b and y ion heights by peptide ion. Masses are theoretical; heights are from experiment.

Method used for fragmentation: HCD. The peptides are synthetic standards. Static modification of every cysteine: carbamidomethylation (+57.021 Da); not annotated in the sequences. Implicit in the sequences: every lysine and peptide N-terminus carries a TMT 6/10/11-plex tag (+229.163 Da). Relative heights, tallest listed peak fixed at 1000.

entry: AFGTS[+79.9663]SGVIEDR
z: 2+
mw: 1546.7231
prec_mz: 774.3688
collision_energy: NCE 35
moz: [175.119, 290.146, 301.207, 419.188, 448.276, 505.297, 532.273, 606.345, 631.341, 688.362, 775.394, 1016.465]
rel: [1000, 470, 550, 50, 210, 140, 90, 80, 40, 90, 260, 40]
ion: ["y1", "y2", "b1", "y3", "b2", "b3", "y4", "b4", "y5", "y6", "y7", "b8"]

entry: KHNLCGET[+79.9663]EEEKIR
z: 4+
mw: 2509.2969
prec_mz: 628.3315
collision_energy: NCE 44
moz: [175.119, 280.181, 288.203, 294.218, 317.876, 323.234, 362.747, 371.220, 387.755, 419.769, 433.241, 452.277, 476.311, 516.798, 556.326, 584.837, 587.428, 645.461, 649.358, 724.487, 774.503, 838.530, 903.546]
rel: [850, 60, 110, 240, 20, 280, 420, 10, 330, 1000, 20, 300, 300, 160, 190, 160, 180, 50, 140, 30, 40, 30, 30]
ion: ["y1", "b3 3+", "y2", "b1 2+", "b4 3+", "y3 2+", "b2 2+", "b5 3+", "y4 2+", "b3 2+", "b7 3+", "y5 2+", "b4 2+", "y6 2+", "b5 2+", "b6 2+", "b1", "y3", "b7 2+", "b2", "y4", "b3", "y5"]

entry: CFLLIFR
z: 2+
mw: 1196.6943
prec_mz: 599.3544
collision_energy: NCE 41
moz: [175.119, 322.187, 331.223, 390.201, 435.271, 537.269, 548.355, 650.353, 661.440, 763.437, 808.508, 876.521]
rel: [970, 100, 70, 380, 40, 640, 90, 1000, 100, 880, 180, 140]
ion: ["y1", "y2", "y5 2+", "b1", "y3", "b2", "y4", "b3", "y5", "b4", "y6", "b5"]

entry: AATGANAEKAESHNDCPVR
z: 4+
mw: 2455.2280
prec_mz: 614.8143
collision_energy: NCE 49
moz: [175.119, 274.187, 301.207, 371.240, 372.244, 473.292, 530.314, 531.271, 601.351, 636.869, 646.298, 672.388, 715.394, 736.909, 760.341, 780.425, 786.431, 897.400, 915.473, 984.432, 1113.474, 1184.511]
rel: [620, 40, 470, 280, 500, 430, 1000, 750, 520, 130, 150, 80, 350, 70, 280, 50, 90, 80, 140, 90, 30, 50]
ion: ["y1", "y2", "b1", "y3", "b2", "b3", "b4", "y4", "b5", "b9 2+", "y5", "b10 2+", "b6", "b11 2+", "y6", "b12 2+", "b7", "y7", "b8", "y8", "y9", "y10"]

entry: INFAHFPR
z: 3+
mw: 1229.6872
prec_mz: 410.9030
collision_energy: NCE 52
moz: [175.119, 210.124, 272.172, 278.653, 343.254, 419.240, 457.297, 556.299, 604.366, 627.336, 675.403]
rel: [820, 20, 450, 20, 960, 170, 1000, 50, 70, 10, 10]
ion: ["y1", "y3 2+", "y2", "y4 2+", "b1", "y3", "b2", "y4", "b3", "y5", "b4"]

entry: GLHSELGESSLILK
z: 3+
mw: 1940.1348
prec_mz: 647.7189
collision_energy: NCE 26
moz: [312.687, 358.268, 376.276, 377.208, 400.276, 433.750, 462.261, 489.360, 526.782, 537.335, 538.332, 570.298, 602.444, 613.814, 624.367, 670.356, 715.528, 726.898, 753.409, 783.440, 802.560, 866.493, 889.592, 923.515, 1018.635, 1075.656, 1139.589, 1188.740, 1226.621, 1339.706]
rel: [30, 10, 560, 170, 30, 210, 140, 1000, 510, 60, 10, 370, 760, 440, 30, 410, 230, 350, 80, 90, 160, 60, 150, 20, 30, 80, 30, 20, 20, 30]
ion: ["b4 2+", "y4 2+", "y1", "b5 2+", "b2", "b6 2+", "b7 2+", "y2", "b8 2+", "b3", "y8 2+", "b9 2+", "y3", "b10 2+", "b4", "b11 2+", "y4", "b12 2+", "b5", "b13 2+", "y5", "b6", "y6", "b7", "y7", "y8", "b9", "y9", "b10", "b11"]

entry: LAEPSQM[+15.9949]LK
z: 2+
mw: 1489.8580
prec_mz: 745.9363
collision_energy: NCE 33
moz: [343.254, 376.276, 414.291, 474.773, 489.360, 543.334, 636.395, 727.419, 855.477, 948.539, 1077.581, 1115.597, 1148.618]
rel: [381, 286, 333, 48, 95, 1000, 48, 95, 95, 333, 95, 48, 95]
ion: ["b1", "y1", "b2", "y6 2+", "y2", "b3", "y3", "b5", "b6", "y6", "y7", "b8", "y8"]

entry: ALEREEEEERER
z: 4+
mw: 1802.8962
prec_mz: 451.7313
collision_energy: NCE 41
moz: [175.119, 230.635, 295.156, 301.207, 304.162, 350.221, 359.678, 414.291, 414.742, 421.197, 424.199, 460.263, 464.211, 479.264, 488.720, 500.921, 501.906, 543.334, 543.785, 553.241, 589.305, 608.306, 672.828, 718.348]
rel: [860, 400, 1000, 1000, 520, 210, 180, 610, 190, 80, 200, 30, 20, 460, 230, 40, 50, 320, 380, 240, 20, 170, 80, 10]
ion: ["y1", "y3 2+", "y4 2+", "b1", "y2", "b4 2+", "y5 2+", "b2", "b5 2+", "y9 3+", "y6 2+", "y3", "y10 3+", "b6 2+", "y7 2+", "b10 3+", "y11 3+", "b3", "b7 2+", "y8 2+", "y4", "b8 2+", "b9 2+", "y5"]